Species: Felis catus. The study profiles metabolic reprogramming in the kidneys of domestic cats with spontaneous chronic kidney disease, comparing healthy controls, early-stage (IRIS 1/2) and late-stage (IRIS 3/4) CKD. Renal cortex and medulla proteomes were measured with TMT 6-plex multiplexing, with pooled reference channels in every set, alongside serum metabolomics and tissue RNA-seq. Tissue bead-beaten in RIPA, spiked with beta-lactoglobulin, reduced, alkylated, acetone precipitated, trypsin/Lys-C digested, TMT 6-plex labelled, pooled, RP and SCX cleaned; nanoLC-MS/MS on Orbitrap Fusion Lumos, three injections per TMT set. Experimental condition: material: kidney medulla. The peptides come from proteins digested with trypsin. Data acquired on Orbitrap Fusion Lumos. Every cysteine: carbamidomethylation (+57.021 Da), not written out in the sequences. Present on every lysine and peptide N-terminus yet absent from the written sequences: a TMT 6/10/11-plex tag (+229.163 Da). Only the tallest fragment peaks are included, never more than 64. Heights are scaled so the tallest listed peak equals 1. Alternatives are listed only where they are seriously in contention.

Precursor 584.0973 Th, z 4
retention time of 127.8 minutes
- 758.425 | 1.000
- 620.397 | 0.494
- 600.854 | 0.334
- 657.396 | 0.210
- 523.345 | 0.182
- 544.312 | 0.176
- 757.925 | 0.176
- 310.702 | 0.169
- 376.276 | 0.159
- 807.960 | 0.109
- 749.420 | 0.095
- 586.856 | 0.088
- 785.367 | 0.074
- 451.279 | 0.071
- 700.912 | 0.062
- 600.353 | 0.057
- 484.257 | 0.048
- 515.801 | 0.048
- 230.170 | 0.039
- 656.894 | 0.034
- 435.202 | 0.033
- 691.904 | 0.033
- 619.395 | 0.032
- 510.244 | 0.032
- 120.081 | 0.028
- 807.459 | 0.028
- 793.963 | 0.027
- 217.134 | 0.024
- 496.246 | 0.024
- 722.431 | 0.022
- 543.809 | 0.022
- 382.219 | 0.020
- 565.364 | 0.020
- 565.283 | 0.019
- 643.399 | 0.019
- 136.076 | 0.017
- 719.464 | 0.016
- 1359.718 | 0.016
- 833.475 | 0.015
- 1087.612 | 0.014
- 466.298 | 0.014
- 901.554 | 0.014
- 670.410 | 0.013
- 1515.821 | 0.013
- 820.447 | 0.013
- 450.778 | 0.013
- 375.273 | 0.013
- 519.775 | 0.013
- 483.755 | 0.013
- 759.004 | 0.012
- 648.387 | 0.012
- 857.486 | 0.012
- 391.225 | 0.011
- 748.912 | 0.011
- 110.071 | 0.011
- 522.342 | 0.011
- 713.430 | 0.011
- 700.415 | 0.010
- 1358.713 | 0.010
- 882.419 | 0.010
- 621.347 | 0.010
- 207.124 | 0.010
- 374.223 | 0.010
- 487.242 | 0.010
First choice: KAQDEGLLSDVVPFK (confidence 99%)
Molecular formula: C98[13C]12H180N21[15N]3O30
Calculated mass: 2332.3611 Da
Share of listed intensity explained: 75%
Organism: Felis catus
Precursor neutral mass: 2332.360 Da
Fragment assignments: immonium F (120.081); whole tag (230.170); y3++ (310.702); y1 (376.276); b4++ (451.279); b5++ (515.801); y2 (523.345); b6++ (544.312); b7++ (600.854); y3 (620.397); b8-H2O++ (648.387); b8++ (657.396); b9-H2O++ (691.904); b9++ (700.912); y4 (719.464); b10-H2O++ (749.420); b10++ (758.425); b11++ (807.960); b12++ (857.486); b4 (901.554); b6 (1087.612)